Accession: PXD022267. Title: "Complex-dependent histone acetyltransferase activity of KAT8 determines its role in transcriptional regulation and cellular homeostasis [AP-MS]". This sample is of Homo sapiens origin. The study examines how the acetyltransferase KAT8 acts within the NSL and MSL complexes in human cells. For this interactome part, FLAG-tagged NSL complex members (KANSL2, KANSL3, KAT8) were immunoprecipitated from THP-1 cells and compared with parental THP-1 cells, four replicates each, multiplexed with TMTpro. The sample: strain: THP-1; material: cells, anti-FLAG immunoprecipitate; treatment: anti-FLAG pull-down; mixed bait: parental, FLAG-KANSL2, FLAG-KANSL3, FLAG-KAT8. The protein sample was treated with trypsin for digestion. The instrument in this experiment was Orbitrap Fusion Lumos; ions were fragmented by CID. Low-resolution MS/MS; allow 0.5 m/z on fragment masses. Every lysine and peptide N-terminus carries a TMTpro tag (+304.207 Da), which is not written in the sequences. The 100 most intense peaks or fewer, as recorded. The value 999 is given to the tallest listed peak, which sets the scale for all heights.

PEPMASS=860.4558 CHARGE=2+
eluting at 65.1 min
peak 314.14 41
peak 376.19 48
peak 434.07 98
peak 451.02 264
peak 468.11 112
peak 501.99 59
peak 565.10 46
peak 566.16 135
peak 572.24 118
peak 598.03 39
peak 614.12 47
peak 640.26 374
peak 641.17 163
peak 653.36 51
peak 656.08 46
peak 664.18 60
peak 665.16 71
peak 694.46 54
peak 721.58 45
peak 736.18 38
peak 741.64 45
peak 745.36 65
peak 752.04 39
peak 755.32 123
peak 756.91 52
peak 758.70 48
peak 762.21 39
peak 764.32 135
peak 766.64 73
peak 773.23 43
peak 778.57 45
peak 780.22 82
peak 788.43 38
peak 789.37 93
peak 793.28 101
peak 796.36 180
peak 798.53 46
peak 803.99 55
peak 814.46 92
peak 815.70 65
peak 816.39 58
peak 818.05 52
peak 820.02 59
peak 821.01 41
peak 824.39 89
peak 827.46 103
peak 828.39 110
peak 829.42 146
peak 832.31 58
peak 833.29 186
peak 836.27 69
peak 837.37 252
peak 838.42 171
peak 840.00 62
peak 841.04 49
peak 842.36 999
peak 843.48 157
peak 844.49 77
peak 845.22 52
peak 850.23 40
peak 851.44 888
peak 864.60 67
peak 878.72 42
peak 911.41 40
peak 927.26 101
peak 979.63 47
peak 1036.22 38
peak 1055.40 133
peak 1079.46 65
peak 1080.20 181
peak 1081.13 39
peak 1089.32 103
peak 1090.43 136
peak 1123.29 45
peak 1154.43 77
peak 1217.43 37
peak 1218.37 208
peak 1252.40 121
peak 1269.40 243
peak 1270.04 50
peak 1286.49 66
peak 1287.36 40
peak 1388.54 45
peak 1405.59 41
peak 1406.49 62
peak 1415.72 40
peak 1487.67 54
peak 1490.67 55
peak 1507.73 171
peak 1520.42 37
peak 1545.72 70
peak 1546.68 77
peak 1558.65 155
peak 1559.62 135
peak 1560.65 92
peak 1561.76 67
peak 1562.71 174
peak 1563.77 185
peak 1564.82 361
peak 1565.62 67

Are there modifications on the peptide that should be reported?
None.

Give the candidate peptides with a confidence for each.
EYSGDAQVDK (secure)

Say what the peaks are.
| m/z | ion |
|---|---|
| 851.44 | precursor-H2O^2 |
| 451.02 | y1 |
| 1269.40 | b9 |
| 566.16 | y2 |
| 1055.40 | b7 |
| 1252.40 | b9-NH3 |
| 927.26 | b6 |
| 793.28 | y4 |
| 434.07 | b1 |
| 1154.43 | b8 |
| 665.16 | y3 |
| 1286.49 | y9 |
| 656.08 | a3 |
| 1287.36 | y9 13C |

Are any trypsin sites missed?
Count: 0.